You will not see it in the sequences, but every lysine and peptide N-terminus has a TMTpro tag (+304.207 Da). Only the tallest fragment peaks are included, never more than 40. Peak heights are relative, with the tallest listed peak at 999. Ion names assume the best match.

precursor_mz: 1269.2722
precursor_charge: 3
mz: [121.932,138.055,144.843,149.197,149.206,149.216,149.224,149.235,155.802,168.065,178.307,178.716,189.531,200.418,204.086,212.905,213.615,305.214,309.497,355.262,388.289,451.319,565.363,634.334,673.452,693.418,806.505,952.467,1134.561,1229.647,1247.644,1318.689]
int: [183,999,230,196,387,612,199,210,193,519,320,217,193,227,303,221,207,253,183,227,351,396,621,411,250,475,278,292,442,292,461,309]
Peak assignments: y2+ = 565.363; y3+ = 693.418; b9+ = 1247.644; b8+ = 1134.561; b3+ = 634.334; y1+ = 451.319; b10+ = 1318.689; y4+ = 806.505; cleaved tag = 305.214
Peptide: EAELENSGLALYDGNDDADGETETGEIQNK
Chance of being right: 90%
Modified residues: only the fixed ones
Chemical formula: C146[13C]14H251N37[15N]4O65
Calculated monoisotopic mass: 3804.7947 Da
Precursor error: +0.0 ppm
Intensity explained: 34%
Backbone bonds with an ion: 8 of 29
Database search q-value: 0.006
Source protein: Zinc finger CCHC domain-containing protein 8 (Zcchc8, Q9CYA6)
Taxon: Mus musculus
Precursor neutral mass: 3804.795 Da
Residues the ladder does not order: E1-E3, L4-G8, L11-E26

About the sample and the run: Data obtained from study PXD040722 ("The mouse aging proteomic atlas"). The sample was obtained from Mus musculus. The sample: strain: C57BL/6J; genotype: wild type; mixed in run: ages 6, 15, 24 and 30 months. The peptides result from digestion with trypsin. Analysis was carried out on Orbitrap Fusion Lumos.